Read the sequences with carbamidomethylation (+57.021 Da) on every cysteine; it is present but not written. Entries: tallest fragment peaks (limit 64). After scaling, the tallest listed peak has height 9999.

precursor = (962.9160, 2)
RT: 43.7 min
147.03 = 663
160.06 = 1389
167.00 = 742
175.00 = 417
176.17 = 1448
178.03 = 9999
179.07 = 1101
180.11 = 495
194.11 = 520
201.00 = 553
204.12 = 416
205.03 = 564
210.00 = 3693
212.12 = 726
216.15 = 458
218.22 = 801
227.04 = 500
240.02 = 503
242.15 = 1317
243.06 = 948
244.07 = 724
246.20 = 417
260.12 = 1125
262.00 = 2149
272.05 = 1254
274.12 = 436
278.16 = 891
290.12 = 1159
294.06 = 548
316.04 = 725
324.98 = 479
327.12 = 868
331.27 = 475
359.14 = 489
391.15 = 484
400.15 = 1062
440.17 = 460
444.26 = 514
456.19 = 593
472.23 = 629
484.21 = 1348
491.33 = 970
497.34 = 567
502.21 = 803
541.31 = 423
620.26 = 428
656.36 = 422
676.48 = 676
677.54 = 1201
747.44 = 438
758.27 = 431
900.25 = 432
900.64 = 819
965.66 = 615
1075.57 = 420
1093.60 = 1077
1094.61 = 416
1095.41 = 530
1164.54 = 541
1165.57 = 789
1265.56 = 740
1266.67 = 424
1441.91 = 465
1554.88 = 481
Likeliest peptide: GAIECETAENTEECIAK
Confidence: 0.90
Error: -0.8 ppm | Share of listed intensity explained: 14% | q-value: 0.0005 | Residues whose order the peaks leave open: G1-I3, C5-E6, E9-E12
Fragment ions: y1 147.03, y2 218.22, y3 331.27, y4 491.33, y5 620.26, y9 1093.60, y10 1164.54, y11 1265.56, y13 1554.88, b3 242.15, y9+i 1094.61, y11+i 1266.67

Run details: The peptides come from proteins digested with trypsin. Note that fragmentation was by HCD. Fragment m/z values are accurate only to about 0.5.